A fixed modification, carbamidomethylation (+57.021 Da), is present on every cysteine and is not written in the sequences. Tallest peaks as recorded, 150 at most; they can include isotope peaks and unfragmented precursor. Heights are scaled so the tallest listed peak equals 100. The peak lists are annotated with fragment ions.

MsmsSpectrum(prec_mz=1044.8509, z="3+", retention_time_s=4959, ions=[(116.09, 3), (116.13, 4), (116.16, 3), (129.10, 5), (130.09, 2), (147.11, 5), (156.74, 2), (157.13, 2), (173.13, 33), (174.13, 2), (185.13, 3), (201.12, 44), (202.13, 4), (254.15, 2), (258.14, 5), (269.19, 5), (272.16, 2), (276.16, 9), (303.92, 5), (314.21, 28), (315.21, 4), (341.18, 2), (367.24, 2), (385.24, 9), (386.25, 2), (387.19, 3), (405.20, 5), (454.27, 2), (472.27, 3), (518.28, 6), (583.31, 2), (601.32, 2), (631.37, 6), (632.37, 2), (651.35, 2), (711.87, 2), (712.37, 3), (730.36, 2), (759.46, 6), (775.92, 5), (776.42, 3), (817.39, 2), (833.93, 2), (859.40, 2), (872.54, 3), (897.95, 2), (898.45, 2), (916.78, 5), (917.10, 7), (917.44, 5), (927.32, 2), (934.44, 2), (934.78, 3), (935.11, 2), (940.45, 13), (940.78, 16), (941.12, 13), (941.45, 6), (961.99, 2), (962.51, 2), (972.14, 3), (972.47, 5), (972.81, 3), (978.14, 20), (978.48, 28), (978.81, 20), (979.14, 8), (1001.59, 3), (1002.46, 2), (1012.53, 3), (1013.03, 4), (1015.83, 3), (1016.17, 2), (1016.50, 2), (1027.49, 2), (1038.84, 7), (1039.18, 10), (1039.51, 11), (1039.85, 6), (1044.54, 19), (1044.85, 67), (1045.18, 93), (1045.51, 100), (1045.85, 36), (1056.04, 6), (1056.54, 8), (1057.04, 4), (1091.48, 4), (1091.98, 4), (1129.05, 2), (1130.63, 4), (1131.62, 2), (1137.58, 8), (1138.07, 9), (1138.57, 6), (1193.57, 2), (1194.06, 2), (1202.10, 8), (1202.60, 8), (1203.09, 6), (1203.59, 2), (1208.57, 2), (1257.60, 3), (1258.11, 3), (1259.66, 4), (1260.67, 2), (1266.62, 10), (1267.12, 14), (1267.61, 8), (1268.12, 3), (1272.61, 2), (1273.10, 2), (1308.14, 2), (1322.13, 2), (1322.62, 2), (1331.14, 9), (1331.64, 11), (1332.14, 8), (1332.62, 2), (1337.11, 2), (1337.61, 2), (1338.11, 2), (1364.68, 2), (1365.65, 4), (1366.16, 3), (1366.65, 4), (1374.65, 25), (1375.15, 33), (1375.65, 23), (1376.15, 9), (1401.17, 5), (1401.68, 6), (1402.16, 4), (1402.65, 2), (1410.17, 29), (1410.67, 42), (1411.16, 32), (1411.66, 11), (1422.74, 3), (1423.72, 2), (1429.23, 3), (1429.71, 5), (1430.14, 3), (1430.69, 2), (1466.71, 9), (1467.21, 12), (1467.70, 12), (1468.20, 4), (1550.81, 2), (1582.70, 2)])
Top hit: not identified
Observed mass: 3131.531 Da

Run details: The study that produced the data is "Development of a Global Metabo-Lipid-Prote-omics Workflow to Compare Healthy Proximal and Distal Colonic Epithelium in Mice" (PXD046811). Organism(s): Mus musculus. Protease for the digest: trypsin. Mass spectrometer Q Exactive HF-X, fragmentation HCD.